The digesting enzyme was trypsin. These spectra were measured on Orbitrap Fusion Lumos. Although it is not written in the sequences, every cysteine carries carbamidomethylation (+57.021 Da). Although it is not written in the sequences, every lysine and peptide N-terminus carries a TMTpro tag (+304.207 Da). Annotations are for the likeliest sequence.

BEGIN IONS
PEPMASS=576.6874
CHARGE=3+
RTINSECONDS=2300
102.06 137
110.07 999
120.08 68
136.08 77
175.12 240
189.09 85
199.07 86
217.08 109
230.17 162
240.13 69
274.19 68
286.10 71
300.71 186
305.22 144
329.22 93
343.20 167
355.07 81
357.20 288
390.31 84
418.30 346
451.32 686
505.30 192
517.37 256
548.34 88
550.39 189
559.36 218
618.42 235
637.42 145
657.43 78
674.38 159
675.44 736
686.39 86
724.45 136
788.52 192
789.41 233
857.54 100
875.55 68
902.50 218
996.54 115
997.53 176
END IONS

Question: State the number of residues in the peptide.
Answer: Residue count: 11.

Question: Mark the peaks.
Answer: y1 at 451.32, y2 at 550.39, y3 at 637.42, y4 at 724.45, b1 at 418.30, b2 at 517.37, b3 at 618.42, b4 at 675.44, b5 at 788.52, b6 at 875.55, b4-H2O at 657.43, b6-H2O at 857.54, a1 at 390.31, internal SE-CO at 189.09, internal SE-H2O at 199.07, internal SE at 217.08, Imm-E at 102.06, cleaved tag at 305.22

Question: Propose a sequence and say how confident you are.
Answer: IVTGLSESSVK - 0.99

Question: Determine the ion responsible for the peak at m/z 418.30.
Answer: Peak at m/z 418.30, assigned b1: the first residue (I), charge 1+.

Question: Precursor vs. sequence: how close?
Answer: The error is +4.5 ppm relative to the theoretical m/z of 576.6848.

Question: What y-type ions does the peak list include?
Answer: y1, y2, y3 and y4.

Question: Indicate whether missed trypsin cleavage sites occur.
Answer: The peptide contains none.